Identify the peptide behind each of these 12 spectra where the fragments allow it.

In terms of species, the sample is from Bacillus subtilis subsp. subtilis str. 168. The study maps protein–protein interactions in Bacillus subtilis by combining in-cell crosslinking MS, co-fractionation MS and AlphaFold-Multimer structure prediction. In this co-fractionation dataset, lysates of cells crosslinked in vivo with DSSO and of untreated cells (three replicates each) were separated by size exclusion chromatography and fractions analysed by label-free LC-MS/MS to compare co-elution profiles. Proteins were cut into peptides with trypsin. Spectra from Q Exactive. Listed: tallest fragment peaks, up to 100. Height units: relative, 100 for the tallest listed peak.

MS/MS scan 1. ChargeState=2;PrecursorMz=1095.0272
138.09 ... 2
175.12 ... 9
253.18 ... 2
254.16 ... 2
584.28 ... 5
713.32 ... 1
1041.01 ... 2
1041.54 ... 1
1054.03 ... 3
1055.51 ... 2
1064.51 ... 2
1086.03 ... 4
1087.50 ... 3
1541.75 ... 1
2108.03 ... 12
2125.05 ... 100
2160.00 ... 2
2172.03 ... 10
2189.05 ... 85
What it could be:
#1 RPNTDELGLEQVGIEM[+15.9949]TDR [90%]
Theoretical neutral mass: 2188.0430 Da; Share of listed intensity explained: 44%; Protein: Dihydrolipoyl dehydrogenase (pdhD, P21880)
Matched peaks:
175.12,y1
1064.51,y9
254.16,b2
584.28,b5
713.32,b6
1086.03,prec-H2O^2
2189.05,prec

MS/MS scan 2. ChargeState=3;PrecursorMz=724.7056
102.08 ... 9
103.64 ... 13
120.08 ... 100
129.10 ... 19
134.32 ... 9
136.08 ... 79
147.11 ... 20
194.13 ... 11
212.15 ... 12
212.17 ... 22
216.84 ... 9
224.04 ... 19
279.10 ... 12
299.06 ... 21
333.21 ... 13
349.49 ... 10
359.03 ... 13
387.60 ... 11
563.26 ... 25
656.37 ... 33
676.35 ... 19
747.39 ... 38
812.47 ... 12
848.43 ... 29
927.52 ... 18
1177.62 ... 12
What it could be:
#1 KLTVLDAASYDFTAIDDSVK [90%]
Theoretical neutral mass: 2171.0998 Da; Share of listed intensity explained: 64%; Protein: Fructosamine deglycase FrlB (frlB, O32157)
Matched peaks:
147.11,y1
333.21,y3
563.26,y5
676.35,y6
747.39,y7
848.43,y8
812.47,b8
1177.62,b11
129.10,y1-H2O
279.10,internal-YD
120.08,imm(F)
136.08,imm(Y)

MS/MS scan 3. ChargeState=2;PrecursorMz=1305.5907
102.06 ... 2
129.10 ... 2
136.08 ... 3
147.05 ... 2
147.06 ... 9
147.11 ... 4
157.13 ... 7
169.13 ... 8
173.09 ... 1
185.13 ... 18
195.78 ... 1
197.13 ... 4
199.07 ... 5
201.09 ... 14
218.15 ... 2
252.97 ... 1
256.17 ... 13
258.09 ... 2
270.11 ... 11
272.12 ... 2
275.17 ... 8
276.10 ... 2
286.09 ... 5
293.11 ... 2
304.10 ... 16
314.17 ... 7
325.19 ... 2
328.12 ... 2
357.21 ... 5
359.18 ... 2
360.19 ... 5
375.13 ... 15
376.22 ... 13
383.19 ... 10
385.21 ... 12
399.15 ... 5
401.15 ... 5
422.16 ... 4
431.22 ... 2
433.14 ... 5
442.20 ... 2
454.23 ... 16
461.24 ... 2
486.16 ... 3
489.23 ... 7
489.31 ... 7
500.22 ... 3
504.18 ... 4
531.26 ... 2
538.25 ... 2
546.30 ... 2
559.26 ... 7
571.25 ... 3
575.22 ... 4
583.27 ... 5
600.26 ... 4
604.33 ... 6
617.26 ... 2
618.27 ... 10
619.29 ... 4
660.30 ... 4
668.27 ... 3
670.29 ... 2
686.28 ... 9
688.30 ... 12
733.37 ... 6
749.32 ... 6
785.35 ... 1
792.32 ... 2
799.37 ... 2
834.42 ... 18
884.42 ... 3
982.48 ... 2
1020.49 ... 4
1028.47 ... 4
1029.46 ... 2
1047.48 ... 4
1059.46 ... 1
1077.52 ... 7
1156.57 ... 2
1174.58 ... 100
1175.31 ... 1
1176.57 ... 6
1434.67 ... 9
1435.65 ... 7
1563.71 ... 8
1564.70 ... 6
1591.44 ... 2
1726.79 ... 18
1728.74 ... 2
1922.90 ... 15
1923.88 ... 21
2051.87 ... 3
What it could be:
#1 ALAEC[+71.0371]EPVYEEMPGWTEDITGAK [90%]
Protein: Adenylosuccinate synthetase (purA, P29726)
Matched peaks:
147.11,y1
218.15,y2
275.17,y3
376.22,y4
489.31,y5
604.33,y6
733.37,y7
834.42,y8
1020.49,y9
1077.52,y10
1174.58,y11
1434.67,y13
1563.71,y14
1726.79,y15
1922.90,y17
185.13,b2
256.17,b3
385.21,b4
559.26,b5
688.30,b6
785.35,b7
884.42,b8
1047.48,b9
129.10,y1-H2O
1156.57,y11-H2O
670.29,b6-H2O
157.13,a2
357.21,a4
531.26,a5
660.30,a6
169.13,internal-PV-CO
173.09,internal-AE-CO
197.13,internal-PV
201.09,internal-AE
276.10,internal-EC[+71.0371]-CO
286.09,internal-EC[+71.0371]-H2O
293.11,internal-YE
304.10,internal-EC[+71.0371]
314.17,internal-LAE
360.19,internal-PVY
375.13,internal-AEC[+71.0371]
401.15,internal-C[+71.0371]EP
422.16,internal-YEE
433.14,internal-EC[+71.0371]E
489.23,internal-EPVY
504.18,internal-AEC[+71.0371]E
571.25,internal-PGWTE
686.28,internal-PGWTED
749.32,internal-PVYEEM
102.06,imm(E)
136.08,imm(Y)

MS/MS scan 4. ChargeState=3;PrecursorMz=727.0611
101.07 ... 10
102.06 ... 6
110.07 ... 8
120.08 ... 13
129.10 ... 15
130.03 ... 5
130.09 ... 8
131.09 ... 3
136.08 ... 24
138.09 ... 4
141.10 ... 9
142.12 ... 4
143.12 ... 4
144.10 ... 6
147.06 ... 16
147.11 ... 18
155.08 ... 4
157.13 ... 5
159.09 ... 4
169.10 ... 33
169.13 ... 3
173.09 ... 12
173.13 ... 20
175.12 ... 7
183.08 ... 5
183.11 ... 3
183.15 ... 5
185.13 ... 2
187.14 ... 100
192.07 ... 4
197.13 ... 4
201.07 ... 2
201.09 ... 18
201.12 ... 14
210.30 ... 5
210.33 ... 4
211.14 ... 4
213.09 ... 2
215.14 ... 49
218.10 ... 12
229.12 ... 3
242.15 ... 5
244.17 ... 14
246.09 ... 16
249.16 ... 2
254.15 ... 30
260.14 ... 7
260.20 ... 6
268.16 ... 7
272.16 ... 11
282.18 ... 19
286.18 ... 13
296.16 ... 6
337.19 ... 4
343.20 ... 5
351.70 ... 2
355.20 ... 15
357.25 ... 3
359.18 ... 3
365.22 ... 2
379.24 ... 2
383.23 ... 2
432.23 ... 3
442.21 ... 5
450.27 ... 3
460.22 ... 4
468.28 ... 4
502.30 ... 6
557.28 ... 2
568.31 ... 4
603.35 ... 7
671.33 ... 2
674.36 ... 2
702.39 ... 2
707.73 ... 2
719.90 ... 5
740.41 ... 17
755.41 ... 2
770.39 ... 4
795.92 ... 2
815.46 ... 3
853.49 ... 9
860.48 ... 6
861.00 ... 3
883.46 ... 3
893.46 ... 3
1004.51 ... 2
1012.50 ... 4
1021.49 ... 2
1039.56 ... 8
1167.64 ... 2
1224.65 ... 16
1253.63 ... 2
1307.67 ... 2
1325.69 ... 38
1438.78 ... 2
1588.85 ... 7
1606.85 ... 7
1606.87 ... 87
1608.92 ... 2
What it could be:
#1 TIAC[+71.0371]LPAITGQWLHTGGGAIK [90%]
Protein: Probable oxidoreductase YoaE (yoaE, C0SP82)
Matched peaks:
147.11,y1
260.20,y2
502.30,y6
603.35,y7
740.41,y8
853.49,y9
1039.56,y10
1167.64,y11
1224.65,y12
1325.69,y13
1438.78,y14
719.90,y14^2
755.41,y15^2
1606.87,y16
860.48,y17^2
215.14,b2
286.18,b3
460.22,b4
129.10,y1-H2O
130.09,y1-NH3
1588.85,y16-H2O
197.13,b2-H2O
268.16,b3-H2O
442.21,b4-H2O
187.14,a2
432.23,a4
141.10,internal-PA-CO
157.13,internal-IA-CO
169.10,internal-PA
183.15,internal-LP-CO
185.13,internal-IA
211.14,internal-LP
218.10,internal-AC[+71.0371]-CO
242.15,internal-GAI
246.09,internal-AC[+71.0371]
254.15,internal-ITG-H2O
272.16,internal-ITG
282.18,internal-LPA
343.20,internal-AITG
359.18,internal-IAC[+71.0371]
383.23,internal-PAIT
568.31,internal-PAITGQ
101.07,imm(Q)
110.07,imm(H)
159.09,imm(W)

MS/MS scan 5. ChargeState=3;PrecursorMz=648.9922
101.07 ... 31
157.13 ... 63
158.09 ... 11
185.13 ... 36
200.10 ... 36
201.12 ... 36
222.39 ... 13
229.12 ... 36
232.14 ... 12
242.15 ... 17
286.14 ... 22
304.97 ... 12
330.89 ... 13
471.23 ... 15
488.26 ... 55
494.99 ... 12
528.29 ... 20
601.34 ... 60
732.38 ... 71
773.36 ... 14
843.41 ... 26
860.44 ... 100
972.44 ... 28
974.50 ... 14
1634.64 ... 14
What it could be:
#1 VEGVEGMAQALQMIQQGR [99%]
Theoretical neutral mass: 1943.9557 Da; Share of listed intensity explained: 85%; Protein: L-cystine-binding protein TcyA (tcyA, P42199)
Matched peaks:
232.14,y2
488.26,y4
601.34,y5
732.38,y6
860.44,y7
229.12,b2
286.14,b3
972.44,b10
158.09,y1-NH3
471.23,y4-NH3
843.41,y7-NH3
201.12,a2
157.13,internal-AL-CO
185.13,internal-AL
200.10,internal-AQ
242.15,internal-LQ
101.07,imm(Q)

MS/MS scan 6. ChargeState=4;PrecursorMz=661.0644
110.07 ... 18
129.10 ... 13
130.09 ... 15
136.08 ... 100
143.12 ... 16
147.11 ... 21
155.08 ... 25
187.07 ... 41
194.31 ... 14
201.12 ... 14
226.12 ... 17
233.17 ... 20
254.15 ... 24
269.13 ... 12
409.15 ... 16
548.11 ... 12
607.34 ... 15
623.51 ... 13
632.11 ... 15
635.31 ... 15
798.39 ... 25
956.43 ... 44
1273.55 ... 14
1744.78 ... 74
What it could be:
#1 LLC[+71.0371]AYYVGEGDISSQEMREHAAK [60%]
Matched peaks:
147.11,y1
1744.78,y16
635.31,b5
798.39,b6
129.10,y1-H2O
130.09,y1-NH3
201.12,y2-NH3
187.07,internal-GE
409.15,internal-C[+71.0371]AY
110.07,imm(H)
136.08,imm(Y)

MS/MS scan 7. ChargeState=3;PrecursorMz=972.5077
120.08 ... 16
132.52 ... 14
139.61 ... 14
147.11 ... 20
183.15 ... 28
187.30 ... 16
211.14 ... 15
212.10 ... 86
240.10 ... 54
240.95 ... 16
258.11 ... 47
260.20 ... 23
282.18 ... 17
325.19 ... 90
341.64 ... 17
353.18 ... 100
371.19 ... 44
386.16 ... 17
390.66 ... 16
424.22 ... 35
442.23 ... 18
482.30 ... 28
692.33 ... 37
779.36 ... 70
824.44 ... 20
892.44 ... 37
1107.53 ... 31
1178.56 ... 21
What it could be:
#1 EQLAPLATVITPNLFEASQLSGMDELK [90%]
Theoretical neutral mass: 2914.4998 Da; Share of listed intensity explained: 85%; Protein: Pyridoxine kinase (pdxK, P39610)
Matched peaks:
147.11,y1
260.20,y2
692.33,y6
779.36,y7
892.44,y8
1107.53,y10
1178.56,y11
258.11,b2
371.19,b3
442.23,b4
824.44,b8
240.10,b2-H2O
353.18,b3-H2O
424.22,b4-H2O
183.15,internal-PL-CO
211.14,internal-PL
212.10,internal-PN
282.18,internal-LAP
325.19,internal-PNL
120.08,imm(F)

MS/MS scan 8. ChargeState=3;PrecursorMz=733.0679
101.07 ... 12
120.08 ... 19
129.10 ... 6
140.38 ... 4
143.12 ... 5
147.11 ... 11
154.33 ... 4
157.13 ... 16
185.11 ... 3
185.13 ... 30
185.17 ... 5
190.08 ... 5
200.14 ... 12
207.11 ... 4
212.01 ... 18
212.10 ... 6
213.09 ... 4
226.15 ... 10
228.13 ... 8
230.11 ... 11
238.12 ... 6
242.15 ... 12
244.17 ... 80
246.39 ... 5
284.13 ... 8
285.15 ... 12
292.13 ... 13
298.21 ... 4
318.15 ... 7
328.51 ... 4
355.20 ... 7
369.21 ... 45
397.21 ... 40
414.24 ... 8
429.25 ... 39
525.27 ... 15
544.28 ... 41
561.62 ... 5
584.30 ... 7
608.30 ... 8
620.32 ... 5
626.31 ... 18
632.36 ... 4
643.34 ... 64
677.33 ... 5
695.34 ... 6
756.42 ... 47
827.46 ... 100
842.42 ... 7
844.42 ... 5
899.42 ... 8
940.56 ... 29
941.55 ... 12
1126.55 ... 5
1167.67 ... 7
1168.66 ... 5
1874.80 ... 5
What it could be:
#1 [-17.0265]-QTALQTSFGINLLALVDGQPK [99%]
Theoretical neutral mass: 2196.1790 Da; Share of listed intensity explained: 86%; Protein: DNA gyrase subunit A (gyrA, P05653)
Matched peaks:
147.11,y1
244.17,y2
429.25,y4
544.28,y5
643.34,y6
756.42,y7
827.46,y8
414.24,y8^2
940.56,y9
1167.67,y11
213.09,b2
284.13,b3
397.21,b4
525.27,b5
626.31,b6
129.10,y1-H2O
226.15,y2-H2O
355.20,y3-NH3
632.36,y12-NH3^2
608.30,b6-H2O
695.34,b7-H2O
899.42,b9-H2O
1126.55,b11-H2O
369.21,a4
157.13,internal-AL-CO
185.13,internal-AL
200.14,internal-IN-CO
212.10,internal-QT-H2O
228.13,internal-IN
230.11,internal-QT
242.15,internal-LQ
285.15,internal-GIN
292.13,internal-SFG
298.21,internal-LLA
101.07,imm(Q)
120.08,imm(F)

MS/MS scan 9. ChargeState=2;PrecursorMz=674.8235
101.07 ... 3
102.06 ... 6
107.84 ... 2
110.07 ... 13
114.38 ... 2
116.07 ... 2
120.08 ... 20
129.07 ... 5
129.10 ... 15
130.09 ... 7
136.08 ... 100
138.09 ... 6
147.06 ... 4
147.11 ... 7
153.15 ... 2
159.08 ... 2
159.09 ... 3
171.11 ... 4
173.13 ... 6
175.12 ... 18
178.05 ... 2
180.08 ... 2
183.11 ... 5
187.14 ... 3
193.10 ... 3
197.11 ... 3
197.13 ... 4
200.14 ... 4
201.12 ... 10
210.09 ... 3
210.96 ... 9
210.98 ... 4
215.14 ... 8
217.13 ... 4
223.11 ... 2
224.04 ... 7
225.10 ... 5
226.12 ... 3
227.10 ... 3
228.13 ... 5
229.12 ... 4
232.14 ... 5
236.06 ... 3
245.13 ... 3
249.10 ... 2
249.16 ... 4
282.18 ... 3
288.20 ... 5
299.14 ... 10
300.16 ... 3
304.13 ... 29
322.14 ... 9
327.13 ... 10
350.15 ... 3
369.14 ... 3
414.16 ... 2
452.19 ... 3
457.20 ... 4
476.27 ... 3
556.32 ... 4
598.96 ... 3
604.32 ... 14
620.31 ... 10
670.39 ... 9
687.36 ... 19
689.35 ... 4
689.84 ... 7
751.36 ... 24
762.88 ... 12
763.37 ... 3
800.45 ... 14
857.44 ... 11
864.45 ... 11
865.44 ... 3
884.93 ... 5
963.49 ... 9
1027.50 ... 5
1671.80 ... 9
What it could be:
#1 ASYYLM[+15.9949]GAMLGR [98%]
Theoretical neutral mass: 1347.6315 Da; Share of listed intensity explained: 42%; Protein: UDP-N-acetylglucosamine 1-carboxyvinyltransferase 2 (murAB, P19670)
Matched peaks:
175.12,y1
232.14,y2
476.27,y4
604.32,y6
751.36,y7
864.45,y8
1027.50,y9
159.08,b2
322.14,b3
687.36,y7-CH4SO
800.45,y8-CH4SO
304.13,b3-H2O
136.08,imm(Y)

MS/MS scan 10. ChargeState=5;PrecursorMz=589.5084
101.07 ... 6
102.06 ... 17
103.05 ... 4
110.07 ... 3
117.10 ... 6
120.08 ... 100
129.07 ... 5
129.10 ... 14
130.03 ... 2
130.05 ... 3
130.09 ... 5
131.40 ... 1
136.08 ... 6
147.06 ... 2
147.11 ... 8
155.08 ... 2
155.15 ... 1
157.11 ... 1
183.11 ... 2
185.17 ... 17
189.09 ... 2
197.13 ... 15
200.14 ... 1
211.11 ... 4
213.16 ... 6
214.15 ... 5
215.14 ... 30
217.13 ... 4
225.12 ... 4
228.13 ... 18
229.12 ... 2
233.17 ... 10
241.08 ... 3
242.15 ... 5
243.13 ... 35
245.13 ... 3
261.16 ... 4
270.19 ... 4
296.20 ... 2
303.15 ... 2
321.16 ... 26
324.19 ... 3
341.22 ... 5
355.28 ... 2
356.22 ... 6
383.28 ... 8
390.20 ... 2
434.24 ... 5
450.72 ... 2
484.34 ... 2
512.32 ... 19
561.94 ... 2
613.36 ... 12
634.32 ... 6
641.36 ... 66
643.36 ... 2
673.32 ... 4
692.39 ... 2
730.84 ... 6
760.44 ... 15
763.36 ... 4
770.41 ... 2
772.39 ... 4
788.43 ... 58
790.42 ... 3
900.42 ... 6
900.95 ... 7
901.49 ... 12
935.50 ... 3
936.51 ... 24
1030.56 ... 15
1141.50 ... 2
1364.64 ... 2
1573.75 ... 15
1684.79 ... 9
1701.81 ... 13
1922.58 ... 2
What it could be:
#1 RLLEEFLELVQIDSETKHEAEIC[+71.0371]K [90%]
Protein: Uncharacterized protein YqjE (yqjE, P54542)
Matched peaks:
147.11,y1
321.16,y2
434.24,y3
634.32,y5
763.36,y6
900.42,y7
450.72,y7^2
673.32,y11^2
730.84,y12^2
1573.75,y13
1701.81,y14
900.95,y15^2
270.19,b2
383.28,b3
512.32,b4
641.36,b5
788.43,b6
1030.56,b8
129.10,y1-H2O
130.09,y1-NH3
303.15,y2-H2O
1684.79,y14-NH3
770.41,b6-H2O
355.28,a3
613.36,a5
760.44,a6
185.17,internal-LV-CO
200.14,internal-VQ-CO
213.16,internal-LV
214.15,internal-QI-CO
215.14,internal-LE-CO
225.12,internal-LE-H2O
228.13,internal-VQ
229.12,internal-ID
233.17,internal-FL-CO
242.15,internal-QI
243.13,internal-LE
261.16,internal-FL
341.22,internal-LVQ
356.22,internal-LLE
390.20,internal-EFL
101.07,imm(Q)
102.06,imm(E)
110.07,imm(H)
120.08,imm(F)

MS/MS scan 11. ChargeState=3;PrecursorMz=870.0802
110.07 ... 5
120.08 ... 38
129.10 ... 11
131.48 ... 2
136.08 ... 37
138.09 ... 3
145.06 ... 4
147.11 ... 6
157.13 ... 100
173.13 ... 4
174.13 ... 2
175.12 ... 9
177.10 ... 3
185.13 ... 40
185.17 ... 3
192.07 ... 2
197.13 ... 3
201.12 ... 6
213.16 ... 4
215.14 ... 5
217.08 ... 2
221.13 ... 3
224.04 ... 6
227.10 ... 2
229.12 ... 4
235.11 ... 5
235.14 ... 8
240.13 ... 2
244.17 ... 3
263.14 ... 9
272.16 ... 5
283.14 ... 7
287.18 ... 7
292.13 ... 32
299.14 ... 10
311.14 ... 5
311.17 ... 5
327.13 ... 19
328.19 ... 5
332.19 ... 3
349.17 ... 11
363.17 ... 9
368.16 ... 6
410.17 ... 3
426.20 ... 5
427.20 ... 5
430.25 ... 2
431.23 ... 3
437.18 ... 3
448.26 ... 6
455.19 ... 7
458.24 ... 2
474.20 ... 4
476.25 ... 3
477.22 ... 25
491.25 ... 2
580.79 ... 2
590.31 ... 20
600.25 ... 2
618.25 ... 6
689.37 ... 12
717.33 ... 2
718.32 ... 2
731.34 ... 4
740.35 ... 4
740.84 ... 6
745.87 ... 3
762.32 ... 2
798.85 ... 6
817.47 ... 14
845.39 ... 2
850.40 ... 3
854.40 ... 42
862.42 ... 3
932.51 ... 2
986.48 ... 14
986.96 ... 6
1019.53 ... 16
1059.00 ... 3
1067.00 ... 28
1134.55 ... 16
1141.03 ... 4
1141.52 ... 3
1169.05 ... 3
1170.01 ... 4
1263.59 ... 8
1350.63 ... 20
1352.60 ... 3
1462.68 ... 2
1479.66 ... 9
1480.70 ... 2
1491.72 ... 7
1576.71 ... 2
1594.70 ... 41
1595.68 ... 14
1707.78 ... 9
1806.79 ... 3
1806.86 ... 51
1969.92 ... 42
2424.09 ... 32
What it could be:
#1 ALSGFYYVLDESEDSDKVIQC[+71.0371]R [90%]
Protein: Small ribosomal subunit biogenesis GTPase RsgA (rsgA, O34530)
Matched peaks:
175.12,y1
349.17,y2
477.22,y3
590.31,y4
689.37,y5
817.47,y6
932.51,y7
1019.53,y8
1134.55,y9
1263.59,y10
1350.63,y11
1479.66,y12
740.35,y12^2
1594.70,y13
1707.78,y14
854.40,y14^2
1806.86,y15
1969.92,y16
1067.00,y17^2
1169.05,y19^2
2424.09,y20
185.13,b2
272.16,b3
476.25,b5
731.34,y12-H2O^2
1576.71,y13-H2O
845.39,y14-H2O^2
311.17,b4-H2O
458.24,b5-H2O
157.13,a2
244.17,a3
448.26,a5
145.06,internal-SG
173.13,internal-LS-CO
185.17,internal-VL-CO
201.12,internal-LS
213.16,internal-VL
217.08,internal-ES
229.12,internal-LD
235.14,internal-YV-CO
263.14,internal-YV
283.14,internal-FY-CO
292.13,internal-SGF
299.14,internal-YY-CO
311.14,internal-FY
327.13,internal-YY
328.19,internal-VLD
368.16,internal-GFY
426.20,internal-YYV
455.19,internal-SGFY
474.20,internal-FYY
491.25,internal-YVLD
120.08,imm(F)
136.08,imm(Y)

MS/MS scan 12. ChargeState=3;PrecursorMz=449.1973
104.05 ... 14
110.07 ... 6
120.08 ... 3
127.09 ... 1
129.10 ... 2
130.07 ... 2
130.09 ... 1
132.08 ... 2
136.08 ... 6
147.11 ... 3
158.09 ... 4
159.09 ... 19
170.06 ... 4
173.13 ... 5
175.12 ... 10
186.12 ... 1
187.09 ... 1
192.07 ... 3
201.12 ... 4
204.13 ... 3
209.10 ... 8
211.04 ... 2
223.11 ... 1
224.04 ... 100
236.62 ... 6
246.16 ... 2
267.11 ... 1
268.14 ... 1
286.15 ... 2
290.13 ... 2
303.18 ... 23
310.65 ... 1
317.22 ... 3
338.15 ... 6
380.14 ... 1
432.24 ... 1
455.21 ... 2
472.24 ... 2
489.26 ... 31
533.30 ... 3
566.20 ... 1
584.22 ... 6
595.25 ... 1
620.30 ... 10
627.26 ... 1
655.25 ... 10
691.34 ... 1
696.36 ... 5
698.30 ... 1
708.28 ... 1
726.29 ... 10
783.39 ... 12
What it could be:
#1 AHEMDAAMWGAR [99%]
Theoretical neutral mass: 1344.5703 Da; Share of listed intensity explained: 50%; Protein: Nicotinate phosphoribosyltransferase (pncB, O32090)
Matched peaks:
175.12,y1
246.16,y2
303.18,y3
489.26,y4
620.30,y5
310.65,y5^2
691.34,y6
209.10,b2
338.15,b3
584.22,b5
655.25,b6
726.29,b7
158.09,y1-NH3
286.15,y3-NH3
472.24,y4-NH3
236.62,y4-NH3^2
566.20,b5-H2O
708.28,b7-H2O
627.26,a6
698.30,a7
267.11,internal-HE
104.05,imm(M)
110.07,imm(H)
159.09,imm(W)